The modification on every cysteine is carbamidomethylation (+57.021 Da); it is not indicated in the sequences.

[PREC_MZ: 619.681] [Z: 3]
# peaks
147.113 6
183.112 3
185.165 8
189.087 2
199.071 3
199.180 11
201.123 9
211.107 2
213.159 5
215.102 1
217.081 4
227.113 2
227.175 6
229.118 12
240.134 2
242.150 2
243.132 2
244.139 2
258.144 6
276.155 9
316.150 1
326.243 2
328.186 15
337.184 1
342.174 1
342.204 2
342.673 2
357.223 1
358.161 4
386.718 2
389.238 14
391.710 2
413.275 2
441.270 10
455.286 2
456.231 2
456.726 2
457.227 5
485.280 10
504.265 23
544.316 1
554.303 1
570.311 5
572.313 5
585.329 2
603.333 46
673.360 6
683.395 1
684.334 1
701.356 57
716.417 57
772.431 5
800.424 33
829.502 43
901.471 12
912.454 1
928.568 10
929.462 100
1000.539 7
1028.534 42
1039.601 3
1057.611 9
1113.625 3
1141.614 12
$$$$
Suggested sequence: SRLQSEVEVLIVDLEK
Probability correct: 0.99
Molecular formula: C81H141N21O28
Calculated monoisotopic mass: 1856.0255 Da
Matched intensity: 97%
Backbone bonds with an ion: 14 of 15
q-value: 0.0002
Measured neutral mass: 1856.021 Da
Order taken from the database: S1-R2
Annotated peaks:
147.113,y1
185.165,internal VL-CO
189.087,internal SE-CO
199.071,internal SE-H2O
199.180,internal LI-CO
201.123,internal EV-CO
211.107,internal EV-H2O
213.159,internal VL
215.102,internal VD
217.081,internal SE
227.113,b2-NH3
227.175,internal LI
229.118,internal EV
242.150,internal LQ
243.132,internal LE
244.139,b2
258.144,y2-H2O
276.155,y2
316.150,internal SEV
326.243,internal VLI
328.186,internal VEV
342.174,b6-H2O(2+)
342.204,internal EVL
357.223,b3
358.161,internal EVE
389.238,y3
391.710,b7-H2O(2+)
441.270,internal VEVL
455.286,internal EVLI
456.231,b8-H2O(2+)
456.726,b8-NH3(2+)
457.227,internal EVEV
485.280,b4
504.265,y4
544.316,a5
554.303,b5-H2O
572.313,b5
603.333,y5
673.360,a6
684.334,b6-NH3
701.356,b6
716.417,y6
772.431,a7
800.424,b7
829.502,y7
901.471,a8
928.568,y8
929.462,b8
1000.539,a9
1028.534,b9
1039.601,y9-H2O
1057.611,y9
1113.625,a10
1141.614,b10

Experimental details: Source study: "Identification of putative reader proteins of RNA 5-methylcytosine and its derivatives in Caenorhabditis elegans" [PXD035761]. The sample was obtained from Caenorhabditis elegans. Recorded for this sample: material: whole worm lysate, RNA bait pulldown; time: gravid adult; medium: NGM plates with E. coli HB101. Enzyme used for proteolysis: trypsin. Spectra from Q Exactive. Note that fragments of known charge are reported as if singly charged.